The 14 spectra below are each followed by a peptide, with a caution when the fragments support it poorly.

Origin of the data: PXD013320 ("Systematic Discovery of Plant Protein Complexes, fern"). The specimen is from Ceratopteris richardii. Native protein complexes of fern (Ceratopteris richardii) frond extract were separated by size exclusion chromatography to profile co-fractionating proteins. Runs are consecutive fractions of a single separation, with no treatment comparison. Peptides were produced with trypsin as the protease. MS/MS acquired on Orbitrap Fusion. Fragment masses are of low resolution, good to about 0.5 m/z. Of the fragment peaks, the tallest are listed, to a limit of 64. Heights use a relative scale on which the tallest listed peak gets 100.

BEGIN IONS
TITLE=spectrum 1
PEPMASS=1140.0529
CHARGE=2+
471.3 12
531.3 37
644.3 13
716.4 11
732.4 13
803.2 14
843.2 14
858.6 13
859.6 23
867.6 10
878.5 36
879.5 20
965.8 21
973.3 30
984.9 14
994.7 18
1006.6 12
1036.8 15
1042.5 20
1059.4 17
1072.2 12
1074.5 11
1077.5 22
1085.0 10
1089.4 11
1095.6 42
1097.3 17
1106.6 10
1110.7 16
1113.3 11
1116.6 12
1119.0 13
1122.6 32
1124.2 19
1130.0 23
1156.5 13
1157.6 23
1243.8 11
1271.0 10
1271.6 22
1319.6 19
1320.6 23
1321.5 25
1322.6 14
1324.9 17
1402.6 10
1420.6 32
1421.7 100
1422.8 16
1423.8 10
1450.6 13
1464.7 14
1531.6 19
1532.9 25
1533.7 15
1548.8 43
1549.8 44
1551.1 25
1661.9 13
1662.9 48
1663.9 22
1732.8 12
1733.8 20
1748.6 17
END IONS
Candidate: FPSSQALQTYYDYAIGDIAR
Chance of being right: 90%
Modified residues: none
Fragment assignments:
531.3,y5
644.3,y6
859.6,b8
878.5,y8
879.5,y8 13C
1106.6,b10-NH3
1156.5,y10
1319.6,y11
1420.6,y12
1548.8,y13
1549.8,y13 13C
1661.9,y14
1732.8,y15

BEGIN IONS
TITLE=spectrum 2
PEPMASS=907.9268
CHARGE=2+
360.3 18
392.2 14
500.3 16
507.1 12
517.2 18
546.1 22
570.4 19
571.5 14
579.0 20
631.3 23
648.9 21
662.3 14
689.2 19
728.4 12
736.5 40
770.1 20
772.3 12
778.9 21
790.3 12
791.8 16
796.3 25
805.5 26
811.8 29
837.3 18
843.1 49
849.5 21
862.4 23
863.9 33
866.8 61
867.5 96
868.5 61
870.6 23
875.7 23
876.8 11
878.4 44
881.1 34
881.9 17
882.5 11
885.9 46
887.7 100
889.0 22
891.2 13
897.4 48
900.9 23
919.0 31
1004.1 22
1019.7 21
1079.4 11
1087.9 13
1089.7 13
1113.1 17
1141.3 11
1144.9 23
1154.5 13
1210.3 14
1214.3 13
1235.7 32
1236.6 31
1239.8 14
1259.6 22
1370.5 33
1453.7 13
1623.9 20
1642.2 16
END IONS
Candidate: AVMSNSGTAM[Oxidation]LGVGMSTGK
Chance of being right: 55%
Lower-ranked matches: AVM[Oxidation]SNSGTAMLGVGMSTGK - 5%; another sequence or form - 40%
Fragment assignments (first sequence):
392.2,y4
662.3,y7-NH3
736.5,y8
849.5,y9
1079.4,b11
1235.7,b13

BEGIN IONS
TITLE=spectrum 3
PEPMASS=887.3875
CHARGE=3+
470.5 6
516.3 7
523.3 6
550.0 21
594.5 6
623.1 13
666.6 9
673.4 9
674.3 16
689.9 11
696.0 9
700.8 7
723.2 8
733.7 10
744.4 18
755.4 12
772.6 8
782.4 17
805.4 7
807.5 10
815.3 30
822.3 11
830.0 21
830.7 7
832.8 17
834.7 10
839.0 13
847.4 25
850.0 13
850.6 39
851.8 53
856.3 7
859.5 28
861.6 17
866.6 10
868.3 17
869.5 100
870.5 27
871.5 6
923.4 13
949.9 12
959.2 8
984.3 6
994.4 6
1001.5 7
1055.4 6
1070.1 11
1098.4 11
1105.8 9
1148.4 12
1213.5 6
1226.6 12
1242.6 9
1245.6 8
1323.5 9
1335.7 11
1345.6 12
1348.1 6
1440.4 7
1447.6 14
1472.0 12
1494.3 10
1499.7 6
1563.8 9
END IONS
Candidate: ESSPSDQSGETSAIADPGEAAPADQDK
Chance of being right: 90%
Modified residues: none
Fragment assignments:
550.0,y11^2+
673.4,y6
744.4,y7
815.3,y8
830.7,b17^2+
847.4,a9
850.0,b18-H2O^2+
923.4,b19^2+
949.9,b20-H2O^2+
959.2,b20^2+
984.3,y10-NH3
994.4,b21^2+
1001.5,y10
1098.4,y11
1213.5,y12
1245.6,b13-H2O
1447.6,b15

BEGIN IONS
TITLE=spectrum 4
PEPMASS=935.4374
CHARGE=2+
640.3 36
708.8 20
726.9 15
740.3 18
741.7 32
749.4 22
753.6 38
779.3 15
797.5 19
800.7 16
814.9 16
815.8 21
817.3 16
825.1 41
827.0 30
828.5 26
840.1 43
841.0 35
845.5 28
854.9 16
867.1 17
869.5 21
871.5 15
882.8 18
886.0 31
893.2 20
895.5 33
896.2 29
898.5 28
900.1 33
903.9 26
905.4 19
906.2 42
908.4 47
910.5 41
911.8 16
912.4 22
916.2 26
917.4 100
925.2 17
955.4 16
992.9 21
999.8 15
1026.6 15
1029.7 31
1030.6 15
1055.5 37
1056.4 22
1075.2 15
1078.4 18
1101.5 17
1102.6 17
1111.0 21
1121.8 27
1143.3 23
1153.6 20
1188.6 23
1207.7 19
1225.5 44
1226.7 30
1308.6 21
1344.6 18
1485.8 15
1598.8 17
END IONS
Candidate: DSGIGSQGITNSINMM[Oxidation]TK
Chance of being right: 50%
Lower-ranked matches: DSGIGSQGITNSINM[Oxidation]MTK - 35%
Fragment assignments (first sequence):
640.3,y5
749.4,y14^2+
753.6,y6
840.1,y7
898.5,b10-H2O
1055.5,y9
1056.4,y9 13C
1225.5,y11
1226.7,y11 13C
1344.6,b14

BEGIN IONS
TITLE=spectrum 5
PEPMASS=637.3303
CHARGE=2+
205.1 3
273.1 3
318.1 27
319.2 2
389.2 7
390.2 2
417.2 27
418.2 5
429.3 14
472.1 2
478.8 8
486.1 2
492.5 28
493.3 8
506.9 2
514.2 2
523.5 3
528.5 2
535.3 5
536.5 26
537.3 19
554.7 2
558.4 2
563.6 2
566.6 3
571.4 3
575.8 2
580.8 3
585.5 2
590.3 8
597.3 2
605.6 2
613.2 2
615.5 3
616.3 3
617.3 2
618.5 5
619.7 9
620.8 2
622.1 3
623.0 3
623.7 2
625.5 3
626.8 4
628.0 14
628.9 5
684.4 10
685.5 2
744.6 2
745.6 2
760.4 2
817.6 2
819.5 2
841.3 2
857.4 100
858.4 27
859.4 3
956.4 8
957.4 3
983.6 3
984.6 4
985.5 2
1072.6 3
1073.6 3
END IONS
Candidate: GFIVPGLGDAGDR
Chance of being right: 99%
Modified residues: none
Fragment assignments:
205.1,b2
273.1,y2-NH3
318.1,b3
389.2,a4
417.2,b4
418.2,y4
429.3,y9^2+
478.8,y10^2+
535.3,y11^2+
571.4,b6
590.3,y6
684.4,b7
760.4,y8
857.4,y9
858.4,y9 13C
956.4,y10
957.4,y10 13C
984.6,b11
985.5,b11 13C

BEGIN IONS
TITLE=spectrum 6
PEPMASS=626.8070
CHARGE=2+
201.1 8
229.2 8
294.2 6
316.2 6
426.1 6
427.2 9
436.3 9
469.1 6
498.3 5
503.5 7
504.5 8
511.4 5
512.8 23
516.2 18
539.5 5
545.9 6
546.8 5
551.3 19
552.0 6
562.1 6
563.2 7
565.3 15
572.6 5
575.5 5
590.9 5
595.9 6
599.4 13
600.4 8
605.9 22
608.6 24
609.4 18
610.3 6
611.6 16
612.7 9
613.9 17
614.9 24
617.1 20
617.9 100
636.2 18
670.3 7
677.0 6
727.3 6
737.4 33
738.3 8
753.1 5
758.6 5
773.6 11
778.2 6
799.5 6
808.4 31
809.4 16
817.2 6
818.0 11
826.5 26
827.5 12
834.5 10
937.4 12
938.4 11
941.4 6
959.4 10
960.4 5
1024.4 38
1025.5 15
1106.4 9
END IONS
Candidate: DLSEATAEAAFK
Chance of being right: 99%
Modified residues: none
Fragment assignments:
201.1,a2
229.2,b2
294.2,y2
316.2,b3
427.2,b4-H2O
436.3,y4
498.3,b5-H2O
512.8,y10^2+
516.2,b5
565.3,y5
617.9,p-H2O^2+
636.2,y6
670.3,b7-H2O
737.4,y7
738.3,y7 13C
808.4,y8
809.4,y8 13C
817.2,b8
937.4,y9
941.4,b10-H2O
959.4,b10
960.4,b10 13C
1024.4,y10
1025.5,y10 13C
1106.4,b11

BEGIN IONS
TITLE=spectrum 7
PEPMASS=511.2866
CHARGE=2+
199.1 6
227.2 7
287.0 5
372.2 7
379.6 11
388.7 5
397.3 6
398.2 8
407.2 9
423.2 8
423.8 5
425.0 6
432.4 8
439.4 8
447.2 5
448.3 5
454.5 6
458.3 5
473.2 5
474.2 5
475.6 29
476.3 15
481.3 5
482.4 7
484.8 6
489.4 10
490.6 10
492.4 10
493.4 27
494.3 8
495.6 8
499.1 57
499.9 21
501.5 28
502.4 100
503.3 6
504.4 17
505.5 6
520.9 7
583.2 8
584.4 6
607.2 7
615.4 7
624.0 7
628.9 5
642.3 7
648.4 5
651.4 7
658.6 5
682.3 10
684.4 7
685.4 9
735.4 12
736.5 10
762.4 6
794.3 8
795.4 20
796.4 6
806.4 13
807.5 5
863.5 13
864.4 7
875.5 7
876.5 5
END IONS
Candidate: ASGASQLFIK
Chance of being right: 99%
Modified residues: none
Fragment assignments:
287.0,b4
407.2,y3
432.4,y8^2+
502.4,p-H2O^2+
615.4,b7
648.4,y5
735.4,y6
762.4,b8
806.4,y7
807.5,y7 13C
863.5,y8
864.4,y8 13C
875.5,b9
876.5,b9 13C

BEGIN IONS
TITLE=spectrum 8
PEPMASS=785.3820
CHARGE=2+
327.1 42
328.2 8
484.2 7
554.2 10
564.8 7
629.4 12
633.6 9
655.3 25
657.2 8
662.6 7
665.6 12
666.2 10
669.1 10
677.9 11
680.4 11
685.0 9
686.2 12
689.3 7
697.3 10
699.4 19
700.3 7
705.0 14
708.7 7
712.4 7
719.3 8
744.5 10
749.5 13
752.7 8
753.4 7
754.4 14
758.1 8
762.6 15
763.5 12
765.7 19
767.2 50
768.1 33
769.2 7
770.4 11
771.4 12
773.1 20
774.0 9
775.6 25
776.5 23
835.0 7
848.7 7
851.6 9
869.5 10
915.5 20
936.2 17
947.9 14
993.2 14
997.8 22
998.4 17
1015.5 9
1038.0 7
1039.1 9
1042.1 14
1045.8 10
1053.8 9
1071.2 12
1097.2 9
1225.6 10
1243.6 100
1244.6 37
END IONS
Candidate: QFSEYFINTLPPN
Chance of being right: 75%
Lower-ranked matches: another sequence or form - 25%
Fragment assignments:
327.1,y3
655.3,y6 or b5
915.5,y8 or b7
1225.6,b10-H2O
1243.6,b10
1244.6,b10 13C

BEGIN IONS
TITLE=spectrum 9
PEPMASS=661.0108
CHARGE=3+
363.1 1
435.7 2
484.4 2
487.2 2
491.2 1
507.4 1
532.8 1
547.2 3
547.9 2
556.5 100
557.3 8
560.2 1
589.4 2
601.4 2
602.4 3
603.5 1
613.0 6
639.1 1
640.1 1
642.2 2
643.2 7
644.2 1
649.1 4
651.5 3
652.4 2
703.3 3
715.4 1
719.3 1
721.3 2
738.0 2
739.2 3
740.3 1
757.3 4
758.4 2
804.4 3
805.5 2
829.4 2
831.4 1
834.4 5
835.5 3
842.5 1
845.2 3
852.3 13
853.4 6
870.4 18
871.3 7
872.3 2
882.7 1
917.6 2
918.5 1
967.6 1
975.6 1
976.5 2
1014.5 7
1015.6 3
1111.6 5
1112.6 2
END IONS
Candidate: YETLSYLPPLTDEQIAK
Chance of being right: 99%
Modified residues: none
Fragment assignments:
556.5,y10^2+
613.0,y11^2+
703.3,y6
757.3,b6
758.4,b6 13C
804.4,y7
805.5,y7 13C
845.2,y15^2+
852.3,b7-H2O
853.4,b7-H2O 13C
870.4,b7
871.3,b7 13C
917.6,y8
918.5,y8 13C
1014.5,y9
1015.6,y9 13C
1111.6,y10
1112.6,y10 13C

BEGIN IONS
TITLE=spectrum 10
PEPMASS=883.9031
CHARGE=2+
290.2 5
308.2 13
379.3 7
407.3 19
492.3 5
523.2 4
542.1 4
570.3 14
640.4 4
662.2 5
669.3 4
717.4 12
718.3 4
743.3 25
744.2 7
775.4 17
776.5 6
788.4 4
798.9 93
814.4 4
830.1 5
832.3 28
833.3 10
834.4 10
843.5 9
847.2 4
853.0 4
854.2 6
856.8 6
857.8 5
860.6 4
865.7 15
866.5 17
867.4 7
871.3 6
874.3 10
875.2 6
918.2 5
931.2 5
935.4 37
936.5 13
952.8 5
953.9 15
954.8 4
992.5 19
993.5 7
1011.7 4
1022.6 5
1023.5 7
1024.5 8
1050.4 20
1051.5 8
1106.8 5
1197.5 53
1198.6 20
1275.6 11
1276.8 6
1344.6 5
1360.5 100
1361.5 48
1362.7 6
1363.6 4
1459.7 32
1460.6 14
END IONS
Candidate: VAHVYFDC[Carbamidomethyl]PWSGSNK
Chance of being right: 99%
Modified residues: carbamidomethylation on C8
Fragment assignments:
290.2,b3-H2O
308.2,b3
379.3,a4
407.3,b4
492.3,y5
570.3,b5
717.4,b6
718.3,b6 13C
775.4,y7
776.5,y7 13C
798.9,y13^2+
814.4,b7-H2O
832.3,b7
833.3,b7 13C
834.4,y14^2+
935.4,y8
936.5,y8 13C
992.5,b8
993.5,b8 13C
1050.4,y9
1051.5,y9 13C
1197.5,y10
1198.6,y10 13C
1275.6,b10
1276.8,b10 13C
1344.6,b11-H2O
1360.5,y11
1361.5,y11 13C
1459.7,y12
1460.6,y12 13C

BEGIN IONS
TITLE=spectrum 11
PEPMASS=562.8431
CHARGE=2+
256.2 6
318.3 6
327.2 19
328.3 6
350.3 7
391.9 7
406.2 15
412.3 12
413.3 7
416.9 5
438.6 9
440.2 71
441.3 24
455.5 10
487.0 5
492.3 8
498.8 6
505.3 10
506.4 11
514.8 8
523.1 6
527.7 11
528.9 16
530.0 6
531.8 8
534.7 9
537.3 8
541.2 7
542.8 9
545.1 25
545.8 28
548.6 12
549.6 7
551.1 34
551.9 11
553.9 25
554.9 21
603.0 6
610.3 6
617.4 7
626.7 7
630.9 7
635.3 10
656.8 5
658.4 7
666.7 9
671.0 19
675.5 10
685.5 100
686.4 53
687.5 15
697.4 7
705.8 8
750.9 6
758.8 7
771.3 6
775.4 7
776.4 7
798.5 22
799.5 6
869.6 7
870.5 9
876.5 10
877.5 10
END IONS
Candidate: AALALPTQLAR
Chance of being right: 99%
Modified residues: none
Fragment assignments:
256.2,b3
327.2,b4
440.2,b5
441.3,b5 13C
537.3,b6
553.9,p-H2O^2+
685.5,y6
686.4,y6 13C
798.5,y7
799.5,y7 13C
869.6,y8

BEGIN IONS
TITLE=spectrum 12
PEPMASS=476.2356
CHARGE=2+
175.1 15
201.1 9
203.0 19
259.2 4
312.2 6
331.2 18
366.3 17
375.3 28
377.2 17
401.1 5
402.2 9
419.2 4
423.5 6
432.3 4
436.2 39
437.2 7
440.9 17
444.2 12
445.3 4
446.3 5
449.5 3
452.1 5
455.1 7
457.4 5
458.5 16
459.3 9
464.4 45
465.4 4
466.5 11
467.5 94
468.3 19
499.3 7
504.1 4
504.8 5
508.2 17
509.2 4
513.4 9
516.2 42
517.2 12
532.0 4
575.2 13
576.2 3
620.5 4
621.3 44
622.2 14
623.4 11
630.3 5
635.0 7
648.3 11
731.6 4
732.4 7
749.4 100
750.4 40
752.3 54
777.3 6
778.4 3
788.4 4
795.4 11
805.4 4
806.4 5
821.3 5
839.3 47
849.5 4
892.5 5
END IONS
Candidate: AMQLMTEK
Chance of being right: 99%
Modified residues: none
Fragment assignments:
175.1,a2
203.0,b2
259.2,y2-NH3
331.2,b3
366.3,y6-H2O^2+
375.3,y6^2+
377.2,y3
440.9,y7^2+
444.2,b4
445.3,b4 13C
467.5,p-H2O^2+
508.2,y4
509.2,y4 13C
575.2,b5
576.2,b5 13C
621.3,y5
622.2,y5 13C
648.3,a6
732.4,y6-NH3
749.4,y6
750.4,y6 13C
805.4,b7

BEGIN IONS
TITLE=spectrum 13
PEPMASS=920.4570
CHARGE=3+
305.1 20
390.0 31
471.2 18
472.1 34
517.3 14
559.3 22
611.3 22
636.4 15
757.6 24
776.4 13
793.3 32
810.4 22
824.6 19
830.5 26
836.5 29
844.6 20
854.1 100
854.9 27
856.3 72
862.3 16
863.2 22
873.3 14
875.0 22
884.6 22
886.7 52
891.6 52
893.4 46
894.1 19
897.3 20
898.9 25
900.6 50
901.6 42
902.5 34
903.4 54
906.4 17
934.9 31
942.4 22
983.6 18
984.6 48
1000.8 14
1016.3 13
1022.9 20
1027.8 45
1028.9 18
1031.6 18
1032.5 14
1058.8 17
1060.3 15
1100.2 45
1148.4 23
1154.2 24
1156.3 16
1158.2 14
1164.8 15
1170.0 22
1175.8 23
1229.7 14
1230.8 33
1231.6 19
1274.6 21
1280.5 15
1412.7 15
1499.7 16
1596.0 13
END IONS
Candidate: TVVGGM[Oxidation]SGSVSAPGGFLQGGGHSPLSPFR
Chance of being right: 90%
Modified residues: oxidation on M6
Fragment assignments:
305.1,y2-NH3
844.6,b19-H2O^2+
856.3,y17^2+
891.6,y18^2+
934.9,y19^2+
984.6,y20^2+
1022.9,b23^2+
1027.8,y21^2+
1031.6,b12-H2O
1032.5,b12-H2O 13C
1100.2,y23^2+
1230.8,y26^2+
1280.5,y27^2+
1499.7,y14

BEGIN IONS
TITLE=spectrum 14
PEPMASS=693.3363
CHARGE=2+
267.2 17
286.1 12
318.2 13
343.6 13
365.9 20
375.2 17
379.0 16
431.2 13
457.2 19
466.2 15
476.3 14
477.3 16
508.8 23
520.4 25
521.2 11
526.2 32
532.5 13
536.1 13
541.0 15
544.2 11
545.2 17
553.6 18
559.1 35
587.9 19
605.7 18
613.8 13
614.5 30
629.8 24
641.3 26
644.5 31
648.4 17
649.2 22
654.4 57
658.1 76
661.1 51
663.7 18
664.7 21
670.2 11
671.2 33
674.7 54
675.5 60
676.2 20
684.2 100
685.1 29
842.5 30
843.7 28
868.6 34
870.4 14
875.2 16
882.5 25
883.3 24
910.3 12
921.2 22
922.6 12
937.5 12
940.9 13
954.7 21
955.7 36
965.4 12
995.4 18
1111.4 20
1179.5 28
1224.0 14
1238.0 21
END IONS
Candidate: GTSGQLGHGDTLDK
Chance of being right: 99%
Modified residues: none
Fragment assignments:
375.2,y3
431.2,b5
476.3,y4
526.2,b6-H2O
544.2,b6
614.5,y12^2+
648.4,y6
684.2,p-H2O^2+
842.5,y8
910.3,b10
955.7,y9